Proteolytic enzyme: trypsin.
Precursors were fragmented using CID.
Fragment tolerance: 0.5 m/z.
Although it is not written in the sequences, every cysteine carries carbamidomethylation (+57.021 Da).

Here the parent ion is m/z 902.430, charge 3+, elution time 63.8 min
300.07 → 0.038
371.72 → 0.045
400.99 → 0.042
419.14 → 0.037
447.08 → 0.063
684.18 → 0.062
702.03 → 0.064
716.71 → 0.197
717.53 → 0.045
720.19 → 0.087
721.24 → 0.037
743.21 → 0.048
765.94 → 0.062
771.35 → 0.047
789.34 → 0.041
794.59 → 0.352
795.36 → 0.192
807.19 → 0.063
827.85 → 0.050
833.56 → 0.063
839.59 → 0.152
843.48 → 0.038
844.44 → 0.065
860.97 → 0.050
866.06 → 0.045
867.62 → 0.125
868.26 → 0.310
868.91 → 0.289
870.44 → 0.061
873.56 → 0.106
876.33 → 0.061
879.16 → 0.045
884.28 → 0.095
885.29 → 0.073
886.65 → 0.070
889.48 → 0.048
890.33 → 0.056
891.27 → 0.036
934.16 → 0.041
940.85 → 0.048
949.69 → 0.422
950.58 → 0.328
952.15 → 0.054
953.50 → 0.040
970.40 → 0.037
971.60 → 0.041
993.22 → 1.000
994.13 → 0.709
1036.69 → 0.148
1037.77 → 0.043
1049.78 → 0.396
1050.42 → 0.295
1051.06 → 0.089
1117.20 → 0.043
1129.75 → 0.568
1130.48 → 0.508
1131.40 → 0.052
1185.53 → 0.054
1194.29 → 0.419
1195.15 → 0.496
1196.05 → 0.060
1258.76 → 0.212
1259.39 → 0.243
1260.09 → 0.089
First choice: STEECLSYFGVSETTGLTPDQVKR via the M+1 peak
Posterior probability: 70%
Alternatives: STEECLSYFGVSETTGLTPDQ[Deamidated]VKR (confidence 20%)
Observed mass: 2704.268 Da (M+1 peak)
Annotated peaks (first sequence):
300.07 → 0.038 <b(3)-H2O>
371.72 → 0.045 <y(6)²⁺>
400.99 → 0.042 <unknown>
419.14 → 0.037 <unknown>
447.08 → 0.063 <b(4)>
684.18 → 0.062 <unknown>
702.03 → 0.064 <unknown>
716.71 → 0.197 <y(13)²⁺>
717.53 → 0.045 <unknown>
720.19 → 0.087 <b(6)>
721.24 → 0.037 <b(6) M+1>
743.21 → 0.048 <unknown>
765.94 → 0.062 <y(14)²⁺>
771.35 → 0.047 <unknown>
789.34 → 0.041 <b(7)-H2O>
794.59 → 0.352 <y(15)²⁺>
795.36 → 0.192 <unknown>
807.19 → 0.063 <b(7)>
827.85 → 0.050 <unknown>
833.56 → 0.063 <unknown>
839.59 → 0.152 <y(22)³⁺>
843.48 → 0.038 <y(7)>
844.44 → 0.065 <unknown>
860.97 → 0.050 <unknown>
866.06 → 0.045 <unknown>
867.62 → 0.125 <unknown>
868.26 → 0.310 <y(16)²⁺>
868.91 → 0.289 <unknown>
870.44 → 0.061 <unknown>
873.56 → 0.106 <y(23)³⁺>
876.33 → 0.061 <unknown>
879.16 → 0.045 <unknown>
884.28 → 0.095 <unknown>
885.29 → 0.073 <unknown>
886.65 → 0.070 <unknown>
889.48 → 0.048 <unknown>
890.33 → 0.056 <unknown>
891.27 → 0.036 <unknown>
934.16 → 0.041 <unknown>
940.85 → 0.048 <unknown>
949.69 → 0.422 <y(17)²⁺>
950.58 → 0.328 <unknown>
952.15 → 0.054 <unknown>
953.50 → 0.040 <unknown>
970.40 → 0.037 <b(8)>
971.60 → 0.041 <unknown>
993.22 → 1.000 <y(18)²⁺>
994.13 → 0.709 <unknown>
1036.69 → 0.148 <unknown>
1037.77 → 0.043 <unknown>
1049.78 → 0.396 <y(19)²⁺>
1050.42 → 0.295 <unknown>
1051.06 → 0.089 <unknown>
1117.20 → 0.043 <unknown>
1129.75 → 0.568 <y(20)²⁺>
1130.48 → 0.508 <unknown>
1131.40 → 0.052 <unknown>
1185.53 → 0.054 <unknown>
1194.29 → 0.419 <y(21)²⁺>
1195.15 → 0.496 <unknown>
1196.05 → 0.060 <unknown>
1258.76 → 0.212 <y(22)²⁺>
1259.39 → 0.243 <unknown>
1260.09 → 0.089 <unknown>